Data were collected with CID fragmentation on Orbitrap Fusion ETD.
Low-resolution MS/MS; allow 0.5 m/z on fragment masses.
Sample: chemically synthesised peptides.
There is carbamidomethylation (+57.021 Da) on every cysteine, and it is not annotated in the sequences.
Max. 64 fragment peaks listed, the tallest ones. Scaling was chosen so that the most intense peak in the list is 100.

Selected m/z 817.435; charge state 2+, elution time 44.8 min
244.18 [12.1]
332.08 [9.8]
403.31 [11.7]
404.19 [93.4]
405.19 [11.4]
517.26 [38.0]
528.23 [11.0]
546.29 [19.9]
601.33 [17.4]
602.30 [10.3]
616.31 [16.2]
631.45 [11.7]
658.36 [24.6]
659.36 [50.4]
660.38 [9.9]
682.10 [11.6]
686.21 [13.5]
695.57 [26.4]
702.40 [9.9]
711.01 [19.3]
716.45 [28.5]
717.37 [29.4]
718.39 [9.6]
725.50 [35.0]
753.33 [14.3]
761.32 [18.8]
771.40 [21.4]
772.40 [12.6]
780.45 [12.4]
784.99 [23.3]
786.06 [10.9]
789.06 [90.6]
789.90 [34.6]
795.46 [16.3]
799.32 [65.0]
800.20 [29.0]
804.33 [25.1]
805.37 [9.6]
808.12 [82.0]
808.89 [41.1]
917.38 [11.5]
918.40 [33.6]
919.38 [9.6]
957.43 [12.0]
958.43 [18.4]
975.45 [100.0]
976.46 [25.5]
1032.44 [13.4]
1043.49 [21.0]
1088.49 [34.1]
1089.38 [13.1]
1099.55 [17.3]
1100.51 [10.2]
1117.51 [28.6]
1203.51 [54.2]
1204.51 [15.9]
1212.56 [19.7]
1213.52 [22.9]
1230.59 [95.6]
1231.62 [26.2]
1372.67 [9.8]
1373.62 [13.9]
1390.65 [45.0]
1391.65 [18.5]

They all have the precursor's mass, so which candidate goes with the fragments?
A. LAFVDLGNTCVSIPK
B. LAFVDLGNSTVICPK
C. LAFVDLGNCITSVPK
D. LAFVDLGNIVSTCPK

Answer: B

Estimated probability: 0.99
Fragment assignments: 244.18 is y2, 332.08 is b3, 404.19 is y3, 405.19 is y3 M+1, 517.26 is y4, 528.23 is b5-18, 546.29 is b5, 616.31 is y5, 659.36 is b6, 660.38 is b6 M+1, 716.45 is b7 or y13-18(2+), 717.37 is y6, 718.39 is y6 M+1, 725.50 is y13(2+), 804.33 is y7, 805.37 is y7 M+1, 808.12 is p-18(2+), 917.38 is b9, 918.40 is y8, 919.38 is y8 M+1, 957.43 is y9-18, 958.43 is y9-17, 975.45 is y9, 976.46 is y9 M+1, 1088.49 is y10, 1089.38 is y10 M+1, 1099.55 is b11-18, 1117.51 is b11, 1203.51 is y11, 1204.51 is y11 M+1, 1212.56 is b12-18, 1213.52 is b12-17, 1230.59 is b12, 1231.62 is b12 M+1, 1372.67 is b13-18, 1373.62 is b13-17, 1390.65 is b13, 1391.65 is b13 M+1